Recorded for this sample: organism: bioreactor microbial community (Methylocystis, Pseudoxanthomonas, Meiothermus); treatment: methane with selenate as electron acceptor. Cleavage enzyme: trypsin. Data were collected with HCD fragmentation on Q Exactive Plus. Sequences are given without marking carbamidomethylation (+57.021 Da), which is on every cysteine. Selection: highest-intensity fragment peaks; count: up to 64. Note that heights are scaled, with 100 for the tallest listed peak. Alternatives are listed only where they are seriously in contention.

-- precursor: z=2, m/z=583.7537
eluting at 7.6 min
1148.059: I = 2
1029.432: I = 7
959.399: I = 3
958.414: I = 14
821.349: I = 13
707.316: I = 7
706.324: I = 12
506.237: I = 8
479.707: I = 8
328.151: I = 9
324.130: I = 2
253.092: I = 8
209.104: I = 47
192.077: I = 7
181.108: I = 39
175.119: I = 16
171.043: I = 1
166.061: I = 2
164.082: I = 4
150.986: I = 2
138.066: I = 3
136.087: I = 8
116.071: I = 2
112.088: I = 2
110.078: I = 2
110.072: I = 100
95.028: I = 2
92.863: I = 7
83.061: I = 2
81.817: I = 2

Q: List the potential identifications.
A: HAHDAEAMER
Confidence: 0.99

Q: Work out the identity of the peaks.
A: 110.072 is imm(H) | 112.088 is imm(R-NH3) | 175.119 is y(1) | 181.108 is a(2) | 209.104 is b(2) | 253.092 is internal HD | 324.130 is internal AHD | 328.151 is b(3)-H2O | 479.707 is y(8)^2 | 506.237 is y(4) | 706.324 is y(6) | 821.349 is y(7) | 958.414 is y(8) | 1029.432 is y(9)

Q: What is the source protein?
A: Copper chaperone PCu(A)C (LMG27198_18910, A0A9W6GU33, Methylocystis echinoides), residues 154 to 163; the same sequence is also encoded elsewhere (other genes: 2).

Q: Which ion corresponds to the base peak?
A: The m/z 110.072 peak is imm(H), meaning the immonium ion of histidine.

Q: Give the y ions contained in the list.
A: y1, y4, y6, y7, y8 and y9.